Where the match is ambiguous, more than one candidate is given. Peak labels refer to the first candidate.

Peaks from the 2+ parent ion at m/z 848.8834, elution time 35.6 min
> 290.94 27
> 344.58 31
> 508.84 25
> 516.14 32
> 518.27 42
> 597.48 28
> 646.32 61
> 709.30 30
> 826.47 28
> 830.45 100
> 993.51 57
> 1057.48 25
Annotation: 518.27 [y4], 646.32 [y5], 830.45 [y7], 993.51 [y8], 516.14 [b4-H2O]
Sequence: EEC(+57.02)DK(+42.01)YALQSQQR
Match confidence: fairly confident, 90%
PTMs: carbamidomethylation on C3 and acetylation on K5 | Formula: C69H109N21O27S | Cleavages seen: 4 of 12 | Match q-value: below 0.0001 | Species: Homo sapiens | Observed mass: 1695.752 Da | Stretches of unproven order: E1-K5, A7-L8, S10-R13

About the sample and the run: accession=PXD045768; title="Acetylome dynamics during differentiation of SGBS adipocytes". The sample was obtained from Homo sapiens. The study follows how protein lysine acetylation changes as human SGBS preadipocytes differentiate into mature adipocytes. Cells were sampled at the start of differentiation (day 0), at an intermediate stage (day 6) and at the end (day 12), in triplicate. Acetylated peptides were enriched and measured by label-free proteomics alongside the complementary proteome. Sample details: strain: SGBS; material: differentiating adipocytes (cells); treatment: adipogenic differentiation; extract: acetyl-lysine immunoaffinity enriched peptides. Proteolytic enzyme: trypsin. Recorded on Q Exactive HF.